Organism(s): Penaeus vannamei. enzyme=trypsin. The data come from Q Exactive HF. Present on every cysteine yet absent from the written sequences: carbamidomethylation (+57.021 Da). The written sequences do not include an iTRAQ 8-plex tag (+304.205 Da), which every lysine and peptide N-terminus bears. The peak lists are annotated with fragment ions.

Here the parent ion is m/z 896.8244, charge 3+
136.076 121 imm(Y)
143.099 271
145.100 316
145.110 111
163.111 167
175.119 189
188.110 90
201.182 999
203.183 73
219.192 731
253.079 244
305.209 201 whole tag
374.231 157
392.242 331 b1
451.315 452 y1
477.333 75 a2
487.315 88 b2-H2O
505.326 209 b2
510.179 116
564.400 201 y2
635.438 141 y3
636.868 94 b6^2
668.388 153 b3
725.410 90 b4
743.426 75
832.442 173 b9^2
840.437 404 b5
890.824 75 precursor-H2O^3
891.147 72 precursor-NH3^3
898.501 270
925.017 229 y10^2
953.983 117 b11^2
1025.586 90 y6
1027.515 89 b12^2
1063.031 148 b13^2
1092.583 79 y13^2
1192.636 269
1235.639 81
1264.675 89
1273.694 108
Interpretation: SIYGN(deam)KFEDENFALK
Confidence in the match: secure, 99%
Mods: deamidation on N5; Monoisotopic mass: 2687.4575 Da; Mass error: -2.3 ppm; Matched intensity: 45%; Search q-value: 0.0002; From protein: Peptidyl-prolyl cis-trans isomerase (C7M84_014842, G5D053); Residues: 77-91; Organism: Penaeus vannamei; Neutral mass: 2687.451 Da; Residues the ladder does not order: F7-D9, E10-N11